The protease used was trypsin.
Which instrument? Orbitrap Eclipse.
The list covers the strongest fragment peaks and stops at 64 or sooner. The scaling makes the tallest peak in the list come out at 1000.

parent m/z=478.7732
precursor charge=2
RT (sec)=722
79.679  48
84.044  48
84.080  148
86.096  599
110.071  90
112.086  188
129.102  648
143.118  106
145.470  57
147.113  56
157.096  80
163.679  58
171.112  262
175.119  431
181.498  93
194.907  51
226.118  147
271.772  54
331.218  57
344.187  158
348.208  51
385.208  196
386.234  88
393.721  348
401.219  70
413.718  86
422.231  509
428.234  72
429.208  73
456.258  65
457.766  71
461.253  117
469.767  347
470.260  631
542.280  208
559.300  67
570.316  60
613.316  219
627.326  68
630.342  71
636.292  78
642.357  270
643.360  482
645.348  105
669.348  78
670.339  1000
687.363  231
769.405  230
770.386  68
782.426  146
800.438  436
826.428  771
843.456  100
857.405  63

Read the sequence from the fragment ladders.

For the precursor at m/z 478.7732 in charge state 2+, the neutral mass is 955.532 Da.

The y series is read from the C-terminus and starts from water plus a proton (19.018):
y1 175.119: +156.101 = R
y2 331.218: +156.099 = R
y4 559.300: +228.082 = a gap (could be M + P, or N + N, in either order)
y5 630.342: +71.042 = A
y6 687.363: +57.021 = G
y? 843.456: +156.093 = a gap (could be R, or G + V, in either order)
MH+ - last y ion: 113.08 = L/I

b-ion ladder, read starting at the N-terminus, from a single proton (1.007):
b2 171.112: +170.105 = a gap (could be A + V, or G + L/I, in either order)
b? 782.426: +611.314 = residues left unassigned
Spacing between the final b ion and MH+ minus water: 156.10 = R

Joining the ladders at b 171.112 and y 843.456: 57.02 = G
Joining the ladders at b 171.112 and y 687.363: 99.07 = V

Putting the steps together: LGVGA[gap 228.082]RR. This is not a full sequence. Mass does not tell L from I, so L stands for either.

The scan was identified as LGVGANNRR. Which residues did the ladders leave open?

Gap 228.082 -> NN (228.086)
Calculated mass 955.531 Da; observed 955.532 Da.

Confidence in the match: 99%
Annotated peaks: 175.12 y1, 331.22 y2, 559.30 y4, 630.34 y5, 687.36 y6, 344.19 y6²⁺, 393.72 y7²⁺, 843.46 y8, 422.23 y8²⁺, 171.11 b2, 782.43 b8, 428.23 y3-NH3, 542.28 y4-NH3, 613.32 y5-NH3, 670.34 y6-NH3, 769.41 y7-NH3, 385.21 y7-NH3²⁺, 826.43 y8-NH3, 413.72 y8-NH3²⁺, 143.12 a2, 469.77 p-H2O²⁺, 470.26 p-NH3²⁺, 129.10 internal GV-CO, 157.10 internal GV, 86.10 Imm-L/I, 112.09 Imm-R-NH3